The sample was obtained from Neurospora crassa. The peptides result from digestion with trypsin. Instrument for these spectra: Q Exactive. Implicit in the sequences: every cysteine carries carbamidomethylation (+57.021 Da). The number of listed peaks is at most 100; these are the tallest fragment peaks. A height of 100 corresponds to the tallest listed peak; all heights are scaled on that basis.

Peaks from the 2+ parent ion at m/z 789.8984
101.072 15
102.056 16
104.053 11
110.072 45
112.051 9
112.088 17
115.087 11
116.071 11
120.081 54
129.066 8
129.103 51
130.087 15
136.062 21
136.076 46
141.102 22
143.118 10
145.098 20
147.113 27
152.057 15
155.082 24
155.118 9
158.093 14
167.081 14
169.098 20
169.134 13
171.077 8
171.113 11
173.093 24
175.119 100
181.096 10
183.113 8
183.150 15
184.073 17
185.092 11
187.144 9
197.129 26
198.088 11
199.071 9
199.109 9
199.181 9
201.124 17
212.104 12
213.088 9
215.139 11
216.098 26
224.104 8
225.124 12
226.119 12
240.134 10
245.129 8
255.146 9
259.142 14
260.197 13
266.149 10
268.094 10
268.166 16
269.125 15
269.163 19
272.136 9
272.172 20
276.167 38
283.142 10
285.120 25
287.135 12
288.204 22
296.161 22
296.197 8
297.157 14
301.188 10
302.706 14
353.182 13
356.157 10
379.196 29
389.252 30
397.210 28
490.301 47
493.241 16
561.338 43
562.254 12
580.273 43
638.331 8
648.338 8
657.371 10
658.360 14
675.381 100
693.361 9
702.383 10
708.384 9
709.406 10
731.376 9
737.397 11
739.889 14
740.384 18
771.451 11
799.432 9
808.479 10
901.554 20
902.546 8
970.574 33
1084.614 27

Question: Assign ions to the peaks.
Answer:
175.12  y1+ +R
276.17  y2+ +T
389.25  y3+ +L
490.30  y4+ +T
561.34  y5+ +A
675.38  y6+ +N
901.55  y8+ +LL
225.12  b2+ +(-17.03)-QL
296.16  b3+ +A
397.21  b4+ +T
158.09  y1-NH3+
259.14  y2-NH3+
657.37  y6-H2O+
658.36  y6-NH3+
970.57  y9-H3PO4+
1084.61  y10-H3PO4+
379.20  b4-H2O+
493.24  b5-H2O+
580.27  b6-H3PO4+
693.36  b7-H3PO4+
197.13  a2+
268.17  a3+
269.13  internal ATN-H2O
287.14  internal ATN
101.07  Imm-Q
112.09  Imm-R-NH3

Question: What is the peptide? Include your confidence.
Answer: (-17.03)-QLATNS(+79.97)LLNATLTR
Confidence: 99%
Also possible: none close